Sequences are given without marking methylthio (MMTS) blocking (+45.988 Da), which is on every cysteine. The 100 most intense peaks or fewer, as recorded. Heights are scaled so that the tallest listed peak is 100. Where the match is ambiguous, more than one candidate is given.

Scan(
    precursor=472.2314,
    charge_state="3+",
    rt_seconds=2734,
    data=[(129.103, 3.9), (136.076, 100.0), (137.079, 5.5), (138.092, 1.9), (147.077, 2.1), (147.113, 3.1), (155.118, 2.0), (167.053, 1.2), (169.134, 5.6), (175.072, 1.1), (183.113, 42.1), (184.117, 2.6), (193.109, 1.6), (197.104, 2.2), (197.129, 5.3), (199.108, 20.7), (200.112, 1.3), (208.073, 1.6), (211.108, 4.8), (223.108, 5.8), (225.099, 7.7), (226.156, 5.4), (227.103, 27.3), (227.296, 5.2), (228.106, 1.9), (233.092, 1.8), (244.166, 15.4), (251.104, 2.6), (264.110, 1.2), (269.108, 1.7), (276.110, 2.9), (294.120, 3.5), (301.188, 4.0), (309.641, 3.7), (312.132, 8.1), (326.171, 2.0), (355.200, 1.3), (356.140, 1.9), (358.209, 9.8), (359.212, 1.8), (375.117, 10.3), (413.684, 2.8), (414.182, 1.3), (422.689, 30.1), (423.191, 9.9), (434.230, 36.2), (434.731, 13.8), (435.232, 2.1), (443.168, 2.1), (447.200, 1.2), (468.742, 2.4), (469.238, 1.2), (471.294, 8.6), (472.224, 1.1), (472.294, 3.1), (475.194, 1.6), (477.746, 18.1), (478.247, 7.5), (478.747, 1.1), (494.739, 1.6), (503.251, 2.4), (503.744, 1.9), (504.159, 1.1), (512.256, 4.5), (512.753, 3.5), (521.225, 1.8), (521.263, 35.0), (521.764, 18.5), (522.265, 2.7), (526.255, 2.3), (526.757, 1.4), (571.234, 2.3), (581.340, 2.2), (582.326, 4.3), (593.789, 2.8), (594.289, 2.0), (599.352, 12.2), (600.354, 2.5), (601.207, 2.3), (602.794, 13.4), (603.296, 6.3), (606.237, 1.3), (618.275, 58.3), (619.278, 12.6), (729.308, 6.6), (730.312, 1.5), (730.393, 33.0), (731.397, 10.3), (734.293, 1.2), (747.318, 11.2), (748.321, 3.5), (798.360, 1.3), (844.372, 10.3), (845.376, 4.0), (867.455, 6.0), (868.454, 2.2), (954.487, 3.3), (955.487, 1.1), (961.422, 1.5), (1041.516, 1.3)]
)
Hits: {"[-18.0106]-EVYSSHMQLGGPK": "75%", "another sequence or form": "25%"}
Observed mass: 1413.672 Da
Assignments:
m/z 136.076: immonium Y
m/z 183.113: a2
m/z 434.230: y8^2
m/z 521.263: y10^2
m/z 730.393: y7
m/z 521.764: y10^2 isotope
m/z 477.746: y9^2
m/z 244.166: y2
m/z 434.731: y8^2 isotope
m/z 602.794: y11^2
m/z 599.352: y6
m/z 731.397: y7 isotope
m/z 358.209: y4
m/z 312.132: SSH internal
m/z 225.099: SH internal
m/z 478.247: y9^2 isotope
m/z 603.296: y11^2 isotope
m/z 867.455: y8
m/z 223.108: YS-CO internal
m/z 137.079: immonium Y isotope
m/z 226.156: y2-H2O
m/z 211.108: b2
m/z 512.256: y10-H2O^2
m/z 582.326: y6-NH3
m/z 301.188: y3
m/z 129.103: y1-H2O
m/z 512.753: y10-H2O^2 isotope
m/z 294.120: SSH-H2O internal
m/z 954.487: y9
m/z 147.113: y1
m/z 593.789: y11-H2O^2
m/z 522.265: y10^2 2nd isotope
m/z 184.117: a2 isotope
m/z 251.104: YS internal
m/z 600.354: y6 isotope
m/z 468.742: y9-H2O^2
m/z 197.104: SH-CO internal
m/z 868.454: y8 isotope
m/z 443.168: SSHM internal
m/z 435.232: y8^2 2nd isotope
m/z 147.077: SS-CO internal
m/z 594.289: y11-H2O^2 isotope
m/z 356.140: SHM internal
m/z 359.212: y4 isotope
m/z 233.092: YS-H2O internal
m/z 269.108: HM internal
m/z 475.194: YSSH internal
m/z 1041.516: y10
m/z 955.487: y9 isotope
m/z 175.072: SS internal
m/z 478.747: y9^2 2nd isotope

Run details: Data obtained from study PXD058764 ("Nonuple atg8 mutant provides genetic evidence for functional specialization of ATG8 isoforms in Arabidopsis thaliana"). Organism(s): Arabidopsis thaliana. The sample: strain: Col-0; material: seedlings, 7-day-old; extract: streptavidin pull-down of biotinylated proteins, on-bead trypsin digest. Proteolysis was carried out with trypsin. Recorded with HCD fragmentation (instrument: Orbitrap Exploris 480).